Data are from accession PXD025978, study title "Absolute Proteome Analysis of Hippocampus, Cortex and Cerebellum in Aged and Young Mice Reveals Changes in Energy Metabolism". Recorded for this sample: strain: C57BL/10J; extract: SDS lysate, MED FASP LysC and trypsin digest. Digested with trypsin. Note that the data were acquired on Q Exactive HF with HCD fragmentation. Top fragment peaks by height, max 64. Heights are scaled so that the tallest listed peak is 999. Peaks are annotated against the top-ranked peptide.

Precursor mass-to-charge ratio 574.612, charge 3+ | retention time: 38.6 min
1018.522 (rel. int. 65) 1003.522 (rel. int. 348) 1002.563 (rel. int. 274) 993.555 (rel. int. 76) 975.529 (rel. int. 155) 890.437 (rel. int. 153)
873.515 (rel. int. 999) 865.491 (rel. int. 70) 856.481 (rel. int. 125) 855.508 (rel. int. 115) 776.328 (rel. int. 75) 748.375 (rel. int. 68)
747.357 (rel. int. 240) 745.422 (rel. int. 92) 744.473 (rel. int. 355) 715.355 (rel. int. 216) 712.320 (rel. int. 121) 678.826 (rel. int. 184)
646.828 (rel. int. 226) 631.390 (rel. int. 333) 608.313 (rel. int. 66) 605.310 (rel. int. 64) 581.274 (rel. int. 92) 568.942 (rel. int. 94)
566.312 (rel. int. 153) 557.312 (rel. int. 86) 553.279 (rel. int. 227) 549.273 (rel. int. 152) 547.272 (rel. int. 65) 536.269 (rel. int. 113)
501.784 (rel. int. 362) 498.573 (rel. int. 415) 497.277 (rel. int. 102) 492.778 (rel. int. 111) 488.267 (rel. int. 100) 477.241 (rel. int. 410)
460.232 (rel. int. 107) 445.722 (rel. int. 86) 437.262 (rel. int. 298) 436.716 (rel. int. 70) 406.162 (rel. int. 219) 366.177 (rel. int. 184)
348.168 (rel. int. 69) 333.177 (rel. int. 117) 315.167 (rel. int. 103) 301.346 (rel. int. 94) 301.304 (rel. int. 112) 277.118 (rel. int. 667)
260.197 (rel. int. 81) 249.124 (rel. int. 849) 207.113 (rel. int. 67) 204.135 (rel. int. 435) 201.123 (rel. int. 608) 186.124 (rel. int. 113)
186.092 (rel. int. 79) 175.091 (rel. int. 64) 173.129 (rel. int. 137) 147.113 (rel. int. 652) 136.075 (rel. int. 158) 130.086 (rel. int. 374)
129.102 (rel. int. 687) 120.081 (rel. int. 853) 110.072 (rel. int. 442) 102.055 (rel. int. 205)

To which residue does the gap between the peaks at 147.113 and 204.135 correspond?
Taking the difference yields 57.022, in agreement with glycine (G), residue mass 57.021.

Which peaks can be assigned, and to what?
- y1 +K, 147.113
- y2 +G, 204.135
- y3 +E, 333.177
- y6 +SYE, 712.320
- y10^2+, 605.310
- y11^2+ +M[+15.9949], 678.826
- y12^2+ +H, 747.357
- y12^3+, 498.573
- y13^3+ +L, 536.269
- b3 +DLH, 366.177
- b9^2+, 549.273
- y1-H2O, 129.102
- y1-NH3, 130.086
- y2-H2O, 186.124
- y3-H2O, 315.167
- y11-CH4SO^2+, 646.828
- y12-CH4SO^2+, 715.355
- b3-H2O, 348.168
- a2, 201.123
- precursor-CH4SO^3+, 553.279
- imm(E), 102.055
- imm(H), 110.072
- imm(Y), 136.075

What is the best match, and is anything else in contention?
DLHM[+15.9949]ERVISYEEGK
Probability correct: 99%
Alternatives: none close
Another precursor seems to contribute: FEELNRTLK/2 at m/z 575.32, with y2 260.197, b2 277.118, b3 406.162, y5 631.390, y6 744.473, y7 873.515, b7 890.437, y8 1002.563, b8 1003.522